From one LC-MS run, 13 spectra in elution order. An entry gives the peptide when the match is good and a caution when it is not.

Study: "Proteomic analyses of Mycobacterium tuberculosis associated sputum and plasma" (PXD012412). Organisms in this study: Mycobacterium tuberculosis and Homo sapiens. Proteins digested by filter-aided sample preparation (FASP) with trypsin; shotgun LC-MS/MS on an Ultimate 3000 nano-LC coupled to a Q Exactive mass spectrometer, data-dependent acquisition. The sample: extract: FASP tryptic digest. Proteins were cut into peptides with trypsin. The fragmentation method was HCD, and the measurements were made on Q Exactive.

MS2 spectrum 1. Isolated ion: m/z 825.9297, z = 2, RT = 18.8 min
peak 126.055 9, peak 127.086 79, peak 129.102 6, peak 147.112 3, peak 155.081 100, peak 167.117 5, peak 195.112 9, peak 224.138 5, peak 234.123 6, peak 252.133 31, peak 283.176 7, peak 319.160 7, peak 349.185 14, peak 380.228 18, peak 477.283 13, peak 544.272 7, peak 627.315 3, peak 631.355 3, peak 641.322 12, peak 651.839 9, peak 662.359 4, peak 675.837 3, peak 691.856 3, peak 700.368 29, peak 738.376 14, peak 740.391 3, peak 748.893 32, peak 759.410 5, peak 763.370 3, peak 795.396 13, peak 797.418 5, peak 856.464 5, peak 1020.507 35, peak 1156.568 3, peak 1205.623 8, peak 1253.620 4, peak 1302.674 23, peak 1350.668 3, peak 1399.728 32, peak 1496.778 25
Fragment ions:
mz,ion
147.112,y1
1205.623,y10
1302.674,y11
651.839,y11^2+
1399.728,y12
700.368,y12^2+
195.112,b2
252.133,b3
349.185,b4
129.102,y1-H2O
691.856,y12-NH3^2+
234.123,b3-H2O
167.117,a2
224.138,a3
380.228,GPPK internal
477.283,PGPPK internal
Candidates:
1) PPGPPKDLHHVDVDK	likely

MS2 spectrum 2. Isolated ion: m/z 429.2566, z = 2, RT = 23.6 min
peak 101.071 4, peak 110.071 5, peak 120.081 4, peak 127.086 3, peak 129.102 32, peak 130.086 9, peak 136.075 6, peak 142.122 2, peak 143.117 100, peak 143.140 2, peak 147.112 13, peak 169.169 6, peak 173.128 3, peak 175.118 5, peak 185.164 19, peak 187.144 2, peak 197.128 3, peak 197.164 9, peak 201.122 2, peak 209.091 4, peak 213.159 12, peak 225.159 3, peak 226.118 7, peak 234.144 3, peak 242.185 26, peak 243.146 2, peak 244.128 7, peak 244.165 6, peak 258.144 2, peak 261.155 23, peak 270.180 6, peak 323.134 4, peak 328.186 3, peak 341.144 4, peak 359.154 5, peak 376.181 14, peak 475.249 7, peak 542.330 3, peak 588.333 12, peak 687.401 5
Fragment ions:
mz,ion
147.112,y1
261.155,y2
376.181,y3
475.249,y4
588.333,y5
687.401,y6
270.180,b2
129.102,y1-H2O
130.086,y1-NH3
243.146,y2-H2O
244.128,y2-NH3
359.154,y3-NH3
143.117,a1
242.185,a2
185.164,VL-CO internal
213.159,VL internal
328.186,LVD internal
Candidates:
1) (+57.02)-IVLVDNK	very likely
Modified residues: carbamidomethylation on the N-terminus

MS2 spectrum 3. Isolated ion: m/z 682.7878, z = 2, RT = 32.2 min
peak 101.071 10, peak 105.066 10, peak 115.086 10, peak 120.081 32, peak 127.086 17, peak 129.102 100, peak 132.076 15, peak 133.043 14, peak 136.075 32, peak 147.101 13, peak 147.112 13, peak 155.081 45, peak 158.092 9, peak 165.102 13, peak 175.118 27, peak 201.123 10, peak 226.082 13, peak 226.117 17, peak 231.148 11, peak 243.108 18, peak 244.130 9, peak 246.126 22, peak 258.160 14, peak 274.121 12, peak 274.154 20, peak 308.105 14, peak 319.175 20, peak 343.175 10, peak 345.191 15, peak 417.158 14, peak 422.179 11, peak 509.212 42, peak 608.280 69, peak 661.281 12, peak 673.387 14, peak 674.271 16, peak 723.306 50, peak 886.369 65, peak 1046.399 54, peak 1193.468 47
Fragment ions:
mz,ion
175.118,y1
422.179,y3
509.212,y4
608.280,y5
723.306,y6
886.369,y7
1046.399,y8
1193.468,y9
319.175,b2
158.092,y1-NH3
674.271,parent-NH3^2+
308.105,FC(+57.02) internal
120.081,F immonium
133.043,C(cam) immonium
136.075,Y immonium
Candidates:
1) (+43.01)-KFC(+57.02)YDVSSC(+57.02)R	very likely
Modified residues: carbamylation on the N-terminus, carbamidomethylation on C3 and carbamidomethylation on C9

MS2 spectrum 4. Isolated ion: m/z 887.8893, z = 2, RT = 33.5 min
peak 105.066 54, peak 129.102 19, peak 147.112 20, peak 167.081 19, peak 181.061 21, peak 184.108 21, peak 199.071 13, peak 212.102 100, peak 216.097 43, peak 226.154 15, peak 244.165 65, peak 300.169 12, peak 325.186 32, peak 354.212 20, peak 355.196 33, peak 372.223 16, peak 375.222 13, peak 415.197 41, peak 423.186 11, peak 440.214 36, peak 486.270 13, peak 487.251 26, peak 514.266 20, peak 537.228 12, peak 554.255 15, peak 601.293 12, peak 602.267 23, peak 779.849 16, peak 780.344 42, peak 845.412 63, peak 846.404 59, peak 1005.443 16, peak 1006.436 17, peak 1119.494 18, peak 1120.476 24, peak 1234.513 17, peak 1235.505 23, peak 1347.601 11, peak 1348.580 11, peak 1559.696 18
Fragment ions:
mz,ion
147.112,y1
244.165,y2
372.223,y3
487.251,y4
601.293,y5
845.412,y7
1005.443,y8
1119.494,y9
1234.513,y10
1347.601,y11
780.344,y13^2+
216.097,b2
129.102,y1-H2O
226.154,y2-H2O
354.212,y3-H2O
355.196,y3-NH3
199.071,b2-NH3
Candidates:
1) SQPN(+0.98)LDNC(+57.02)PFNDQPK	toss-up
2) SQPNLDN(+0.98)C(+57.02)PFNDQPK	toss-up
The site of the modification is ambiguous.

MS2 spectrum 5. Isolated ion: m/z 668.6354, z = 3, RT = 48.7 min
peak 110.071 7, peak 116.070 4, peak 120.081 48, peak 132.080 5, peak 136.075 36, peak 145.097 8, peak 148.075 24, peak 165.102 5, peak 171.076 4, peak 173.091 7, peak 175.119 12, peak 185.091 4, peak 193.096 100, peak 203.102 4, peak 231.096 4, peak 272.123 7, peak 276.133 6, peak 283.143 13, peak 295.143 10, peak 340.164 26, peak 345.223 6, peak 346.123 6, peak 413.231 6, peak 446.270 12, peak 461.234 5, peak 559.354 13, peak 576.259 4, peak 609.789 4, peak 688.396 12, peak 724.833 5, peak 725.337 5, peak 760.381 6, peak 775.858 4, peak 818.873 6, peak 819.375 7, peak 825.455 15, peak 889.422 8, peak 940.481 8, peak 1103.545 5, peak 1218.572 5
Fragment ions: -
Candidates: no peptide assigned

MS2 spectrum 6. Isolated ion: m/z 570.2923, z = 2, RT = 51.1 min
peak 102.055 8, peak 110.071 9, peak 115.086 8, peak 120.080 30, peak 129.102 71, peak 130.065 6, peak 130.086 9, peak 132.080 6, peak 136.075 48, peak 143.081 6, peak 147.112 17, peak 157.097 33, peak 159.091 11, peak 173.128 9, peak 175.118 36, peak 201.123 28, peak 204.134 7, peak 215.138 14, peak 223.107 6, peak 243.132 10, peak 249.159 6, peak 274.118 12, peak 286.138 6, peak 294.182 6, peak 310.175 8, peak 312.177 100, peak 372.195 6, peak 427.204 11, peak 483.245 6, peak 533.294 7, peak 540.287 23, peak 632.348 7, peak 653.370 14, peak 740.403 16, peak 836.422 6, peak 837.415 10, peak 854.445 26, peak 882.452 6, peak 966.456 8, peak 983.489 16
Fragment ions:
mz,ion
175.118,y1
312.177,y2
427.204,y3
540.287,y4
653.370,y5
740.403,y6
854.445,y7
983.489,y8
157.097,b1
286.138,b2
837.415,y7-NH3
966.456,y8-NH3
129.102,a1
173.128,SL-CO internal
201.123,SL internal
102.055,E immonium
110.071,H immonium
Candidates:
1) (+43.01)-LENSLLDHR	very likely
Modified residues: carbamylation on the N-terminus

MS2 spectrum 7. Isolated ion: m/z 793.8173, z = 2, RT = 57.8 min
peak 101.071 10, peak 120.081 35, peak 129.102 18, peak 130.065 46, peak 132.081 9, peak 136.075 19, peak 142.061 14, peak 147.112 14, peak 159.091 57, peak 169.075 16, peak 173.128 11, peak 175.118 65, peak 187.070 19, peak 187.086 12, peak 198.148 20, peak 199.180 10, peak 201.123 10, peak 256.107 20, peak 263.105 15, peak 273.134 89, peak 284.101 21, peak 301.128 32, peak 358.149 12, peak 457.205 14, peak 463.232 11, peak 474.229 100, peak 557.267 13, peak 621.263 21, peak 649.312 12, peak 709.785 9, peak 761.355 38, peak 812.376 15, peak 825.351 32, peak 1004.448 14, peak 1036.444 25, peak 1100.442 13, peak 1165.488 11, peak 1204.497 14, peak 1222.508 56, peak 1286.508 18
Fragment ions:
mz,ion
175.118,y1
474.229,y4
621.263,y5
825.351,y7
1100.442,y9
1286.508,y11
301.128,b2
358.149,b3
457.205,y4-NH3
557.267,y5-CH4SO
761.355,y7-CH4SO
1036.444,y9-CH4SO
1165.488,y10-CH4SO
1222.508,y11-CH4SO
284.101,b2-NH3
273.134,a2
187.070,GE internal
120.081,F immonium
159.091,W immonium
Candidates:
1) NWGEGW(+31.99)GFM(+15.99)PSDR	very likely
Modified residues: dioxidation on W6 and oxidation on M9

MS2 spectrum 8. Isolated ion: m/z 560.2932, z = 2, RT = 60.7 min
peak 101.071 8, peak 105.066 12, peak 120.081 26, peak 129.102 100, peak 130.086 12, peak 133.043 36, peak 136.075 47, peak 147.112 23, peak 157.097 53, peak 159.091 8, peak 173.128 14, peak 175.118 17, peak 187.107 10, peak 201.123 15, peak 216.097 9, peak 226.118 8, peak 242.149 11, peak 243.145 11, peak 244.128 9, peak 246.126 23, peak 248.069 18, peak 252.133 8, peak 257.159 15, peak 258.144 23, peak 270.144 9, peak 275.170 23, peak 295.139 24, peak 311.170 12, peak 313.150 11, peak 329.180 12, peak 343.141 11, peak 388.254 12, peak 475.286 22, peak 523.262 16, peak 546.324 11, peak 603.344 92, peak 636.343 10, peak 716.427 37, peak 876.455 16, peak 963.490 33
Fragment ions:
mz,ion
147.112,y1
275.170,y2
388.254,y3
475.286,y4
546.324,y5
603.344,y6
716.427,y7
876.455,y8
963.490,y9
157.097,b1
244.128,b2
130.086,y1-NH3
257.159,y2-H2O
258.144,y2-NH3
226.118,b2-H2O
129.102,a1
173.128,SL-CO internal
201.123,SL internal
216.097,GAS internal
242.149,LQ internal
248.069,SC(+57.02) internal
311.170,SLQ-H2O internal
329.180,SLQ internal
101.071,Q immonium
133.043,C(cam) immonium
Candidates:
1) (+43.01)-LSC(+57.02)LGASLQK	very likely
Modified residues: carbamylation on the N-terminus and carbamidomethylation on C3

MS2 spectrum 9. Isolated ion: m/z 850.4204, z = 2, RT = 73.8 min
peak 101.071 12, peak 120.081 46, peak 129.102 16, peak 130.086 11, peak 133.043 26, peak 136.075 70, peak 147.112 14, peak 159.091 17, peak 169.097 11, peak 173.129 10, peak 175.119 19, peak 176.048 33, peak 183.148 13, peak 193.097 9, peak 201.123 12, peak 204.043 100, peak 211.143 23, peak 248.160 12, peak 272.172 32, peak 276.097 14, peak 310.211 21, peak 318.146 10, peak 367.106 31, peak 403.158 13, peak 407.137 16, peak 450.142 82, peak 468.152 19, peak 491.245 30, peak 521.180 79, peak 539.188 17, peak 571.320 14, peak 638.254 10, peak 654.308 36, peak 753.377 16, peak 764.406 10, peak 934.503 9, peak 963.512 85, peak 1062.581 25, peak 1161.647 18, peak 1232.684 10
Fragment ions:
mz,ion
147.112,y1
248.160,y2
491.245,y5
654.308,y6
753.377,y7
963.512,y9
1062.581,y10
1161.647,y11
1232.684,y12
204.043,b1
367.106,b2
468.152,b3
539.188,b4
638.254,b5
129.102,y1-H2O
130.086,y1-NH3
450.142,b3-H2O
521.180,b4-H2O
176.048,a1
183.148,PL-CO internal
211.143,PL internal
310.211,VPL internal
133.043,C(cam) immonium
136.075,Y immonium
Candidates:
1) (+43.01)-C(+57.02)YTAVVPLVYGGETK	very likely
Modified residues: carbamylation on the N-terminus and carbamidomethylation on C1

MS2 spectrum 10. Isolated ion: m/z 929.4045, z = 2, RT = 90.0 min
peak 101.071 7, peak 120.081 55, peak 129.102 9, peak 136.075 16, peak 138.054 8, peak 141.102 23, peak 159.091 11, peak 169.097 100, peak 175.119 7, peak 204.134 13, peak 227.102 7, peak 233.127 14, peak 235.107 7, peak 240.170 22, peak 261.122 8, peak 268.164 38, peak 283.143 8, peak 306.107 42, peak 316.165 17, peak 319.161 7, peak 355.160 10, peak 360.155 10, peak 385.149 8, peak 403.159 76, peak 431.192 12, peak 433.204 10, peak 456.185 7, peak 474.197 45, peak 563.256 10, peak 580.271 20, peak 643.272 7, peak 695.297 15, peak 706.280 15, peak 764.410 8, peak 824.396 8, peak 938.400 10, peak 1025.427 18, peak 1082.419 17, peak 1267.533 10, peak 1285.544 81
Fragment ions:
mz,ion
204.134,y2
319.161,y3
433.204,y4
580.271,y5
695.297,y6
938.400,y8
1025.427,y9
1285.544,y11
643.272,y11^2+
306.107,b2
403.159,b3
474.197,b4
129.102,y1-H2O
1267.533,y11-H2O
385.149,b3-H2O
456.185,b4-H2O
141.102,PA-CO internal
169.097,PA internal
233.127,PY-CO internal
261.122,PY internal
268.164,PAV internal
316.165,FPA internal
706.280,PYSGWD internal
120.081,F immonium
136.075,Y immonium
159.091,W immonium
Candidates:
1) (+43.01)-DFPAVPYSGWDFNDGK	very likely
Modified residues: carbamylation on the N-terminus

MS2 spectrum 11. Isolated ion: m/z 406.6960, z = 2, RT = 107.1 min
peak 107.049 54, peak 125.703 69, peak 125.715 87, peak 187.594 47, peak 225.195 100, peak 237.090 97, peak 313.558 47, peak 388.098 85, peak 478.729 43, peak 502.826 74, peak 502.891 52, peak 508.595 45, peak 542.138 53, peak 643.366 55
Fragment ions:
mz,ion
237.090,y2
Candidates:
1) LGIYEAM(+15.99)	toss-up

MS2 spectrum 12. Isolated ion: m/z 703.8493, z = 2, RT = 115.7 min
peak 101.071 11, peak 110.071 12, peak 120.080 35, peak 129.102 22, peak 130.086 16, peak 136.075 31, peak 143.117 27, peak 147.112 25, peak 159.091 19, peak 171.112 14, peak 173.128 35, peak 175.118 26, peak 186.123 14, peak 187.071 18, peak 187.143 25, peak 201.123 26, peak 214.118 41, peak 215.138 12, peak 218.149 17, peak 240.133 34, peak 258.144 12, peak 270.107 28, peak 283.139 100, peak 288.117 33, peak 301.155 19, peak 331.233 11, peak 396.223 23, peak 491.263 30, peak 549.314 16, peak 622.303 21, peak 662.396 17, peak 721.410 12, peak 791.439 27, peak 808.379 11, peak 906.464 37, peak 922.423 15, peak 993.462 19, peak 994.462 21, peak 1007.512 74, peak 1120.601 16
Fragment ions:
mz,ion
147.112,y1
218.149,y2
331.233,y3
491.263,y4
622.303,y5
808.379,y6
922.423,y7
993.462,y8
214.118,b2
129.102,y1-H2O
130.086,y1-NH3
201.123,y2-NH3
283.139,b3-H2O
396.223,b4-H2O
186.123,a2
159.091,W immonium
994.462,y8 13C
Candidates:
1) (+43.01)-GISLANWMC(+57.02)LAK	very likely
Modified residues: carbamylation on the N-terminus and carbamidomethylation on C9

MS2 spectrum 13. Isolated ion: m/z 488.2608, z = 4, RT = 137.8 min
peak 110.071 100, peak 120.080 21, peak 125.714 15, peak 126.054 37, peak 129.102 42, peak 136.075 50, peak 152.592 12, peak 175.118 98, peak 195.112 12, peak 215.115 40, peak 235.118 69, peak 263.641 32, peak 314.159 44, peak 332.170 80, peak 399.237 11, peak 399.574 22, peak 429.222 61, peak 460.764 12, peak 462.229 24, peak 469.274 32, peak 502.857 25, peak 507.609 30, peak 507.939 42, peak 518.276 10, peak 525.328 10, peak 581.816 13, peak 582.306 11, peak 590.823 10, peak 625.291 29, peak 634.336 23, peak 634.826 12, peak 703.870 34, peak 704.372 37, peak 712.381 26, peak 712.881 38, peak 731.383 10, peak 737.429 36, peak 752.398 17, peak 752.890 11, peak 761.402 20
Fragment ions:
mz,ion
175.118,y1
525.328,y4
469.274,y7^2+
590.823,y9^2+
712.881,y11^2+
761.402,y12^2+
507.939,y12^3+
235.118,b2
332.170,b3
429.222,b4
215.115,b4^2+
263.641,b5^2+
460.764,y7-NH3^2+
518.276,y8-NH3^2+
582.306,y9-NH3^2+
704.372,y11-NH3^2+
314.159,b3-H2O
195.112,PP internal
110.071,H immonium
120.080,F immonium
Candidates:
1) HPPPPPFQN(+0.98)QQRPPRR	likely
2) HPPPPPFQ(+0.98)NQQRPPRR	long shot
The site of the modification is ambiguous.